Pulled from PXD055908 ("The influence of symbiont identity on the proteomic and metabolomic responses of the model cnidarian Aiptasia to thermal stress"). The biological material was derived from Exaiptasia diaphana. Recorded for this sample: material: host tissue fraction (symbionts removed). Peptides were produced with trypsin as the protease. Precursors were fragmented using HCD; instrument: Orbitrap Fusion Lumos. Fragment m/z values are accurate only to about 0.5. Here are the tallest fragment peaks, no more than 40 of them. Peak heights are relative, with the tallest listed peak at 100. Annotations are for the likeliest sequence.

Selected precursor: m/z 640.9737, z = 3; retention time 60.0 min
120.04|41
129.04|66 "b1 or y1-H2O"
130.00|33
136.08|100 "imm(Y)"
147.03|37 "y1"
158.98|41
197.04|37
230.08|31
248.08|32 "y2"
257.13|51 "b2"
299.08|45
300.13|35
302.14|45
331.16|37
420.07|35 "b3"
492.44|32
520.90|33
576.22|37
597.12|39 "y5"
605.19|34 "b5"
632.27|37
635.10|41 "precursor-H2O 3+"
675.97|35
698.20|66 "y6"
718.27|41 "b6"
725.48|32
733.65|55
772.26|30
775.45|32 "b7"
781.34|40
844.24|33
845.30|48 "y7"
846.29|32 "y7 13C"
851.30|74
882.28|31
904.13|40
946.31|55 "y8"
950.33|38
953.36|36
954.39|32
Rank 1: [+57.0215]-AQYANLGSLTM[+15.9949]TGYETK [probable]
Modified residues: carbamidomethylation on the N-terminus and oxidation on M11
Chemical formula: C82H129N21O30S
Monoisotopic mass: 1919.8935 Da
Precursor error: +3.0 ppm
Intensity explained: 43%
Backbone bonds with an ion: 11 of 16
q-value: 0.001
Order not fixed by the main ion series: A1-Q2, A4-N5, S8-L9, G13-E15